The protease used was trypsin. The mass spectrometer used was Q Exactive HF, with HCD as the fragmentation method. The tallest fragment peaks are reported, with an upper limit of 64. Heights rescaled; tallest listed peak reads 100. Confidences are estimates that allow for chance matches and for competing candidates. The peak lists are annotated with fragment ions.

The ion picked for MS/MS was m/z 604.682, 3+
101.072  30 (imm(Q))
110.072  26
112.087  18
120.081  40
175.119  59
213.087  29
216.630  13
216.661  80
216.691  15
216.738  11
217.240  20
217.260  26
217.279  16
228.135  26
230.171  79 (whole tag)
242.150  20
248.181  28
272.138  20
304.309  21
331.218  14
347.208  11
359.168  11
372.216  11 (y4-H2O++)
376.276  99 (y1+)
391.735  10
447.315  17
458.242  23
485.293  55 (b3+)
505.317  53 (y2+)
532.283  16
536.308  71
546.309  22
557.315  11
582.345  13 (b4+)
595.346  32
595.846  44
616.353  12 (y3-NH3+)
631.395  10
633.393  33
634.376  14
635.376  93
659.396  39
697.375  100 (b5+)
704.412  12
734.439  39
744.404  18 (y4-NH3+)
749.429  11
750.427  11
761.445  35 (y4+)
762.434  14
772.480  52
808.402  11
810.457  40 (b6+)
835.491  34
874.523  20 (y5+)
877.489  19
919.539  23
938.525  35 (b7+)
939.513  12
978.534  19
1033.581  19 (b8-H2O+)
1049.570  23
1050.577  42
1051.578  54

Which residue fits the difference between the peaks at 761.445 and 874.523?
They sit 113.078 apart, and that matches leucine or isoleucine (L/I) (residue mass 113.084).

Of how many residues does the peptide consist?
The peptide is 12 residues long.

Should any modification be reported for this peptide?
Yes. Modification entry: a TMT 6/10/11-plex tag on the N-terminus and a TMT 6/10/11-plex tag on K12.

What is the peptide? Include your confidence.
1. [TMT6plex]-SPAPDIQLQQEK[TMT6plex]	99%

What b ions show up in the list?
b3, b4, b5, b6 and b7.

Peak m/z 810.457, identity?
m/z: 810.457 | Ion: b6+ | Description: the first 6 residues (SPAPDI), charge 1+